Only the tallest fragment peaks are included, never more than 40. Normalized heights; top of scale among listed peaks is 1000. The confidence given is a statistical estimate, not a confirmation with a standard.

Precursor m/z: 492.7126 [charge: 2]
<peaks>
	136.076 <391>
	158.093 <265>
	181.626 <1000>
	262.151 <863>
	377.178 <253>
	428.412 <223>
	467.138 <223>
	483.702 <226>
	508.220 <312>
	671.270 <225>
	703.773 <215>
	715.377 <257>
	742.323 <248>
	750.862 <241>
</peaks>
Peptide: QNAYMDSR (almost certain, 99%)
PTMs: none | Molecular formula: C39H61N13O15S | Calculated monoisotopic mass: 983.4131 Da | Precursor error: -2.5 ppm | Matched intensity: 52% | Bonds covered: 4 of 7 | Order not fixed by the main ion series: Q1-N2, A3-Y4, S7-R8
Ions assigned: 262.151 [y2], 377.178 [y3], 508.220 [y4], 742.323 [y6], 158.093 [y1-NH3], 483.702 [parent-H2O++], 136.076 [imm(Y)]

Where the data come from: Species: Arabidopsis thaliana. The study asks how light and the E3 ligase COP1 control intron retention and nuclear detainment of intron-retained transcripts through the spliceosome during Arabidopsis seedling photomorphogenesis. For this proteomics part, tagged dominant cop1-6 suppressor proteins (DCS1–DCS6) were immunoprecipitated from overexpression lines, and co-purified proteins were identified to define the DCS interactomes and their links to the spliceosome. Sample details: genotype: DCS3 overexpression (HA tag); treatment: immunoprecipitation bait DCS3 (HA tag). Digest: trypsin. The spectra come from Orbitrap Fusion, and fragmentation was by HCD.